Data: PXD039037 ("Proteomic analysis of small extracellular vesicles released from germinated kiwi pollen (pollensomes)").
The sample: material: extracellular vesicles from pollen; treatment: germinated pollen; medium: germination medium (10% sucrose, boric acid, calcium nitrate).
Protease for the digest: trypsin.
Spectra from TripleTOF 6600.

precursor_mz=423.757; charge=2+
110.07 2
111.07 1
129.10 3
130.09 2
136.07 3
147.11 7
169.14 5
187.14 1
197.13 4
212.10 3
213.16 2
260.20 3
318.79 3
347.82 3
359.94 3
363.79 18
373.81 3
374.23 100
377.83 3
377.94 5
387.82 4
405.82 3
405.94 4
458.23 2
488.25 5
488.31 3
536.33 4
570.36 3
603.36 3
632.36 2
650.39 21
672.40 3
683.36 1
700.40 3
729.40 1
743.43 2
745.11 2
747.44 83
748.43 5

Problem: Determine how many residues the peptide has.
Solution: The peptide is 7 residues long.

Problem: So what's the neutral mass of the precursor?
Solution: The expression (m/z − 1.00728) × 2 evaluates to 845.499 Da.

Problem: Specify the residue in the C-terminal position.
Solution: K (lysine).

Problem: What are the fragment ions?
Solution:
147.11 y1 +K
260.20 y2 +I
536.33 y4 +LY
650.39 y5 +N
747.44 y6 +P
374.23 y6²⁺
197.13 b2 +VP
700.40 b6
130.09 y1-NH3
169.14 a2
212.10 PN internal
488.25 PNLY internal
136.07 immonium Y

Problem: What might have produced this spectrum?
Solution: VPNLYIK
Confidence in the match: very strong, 98%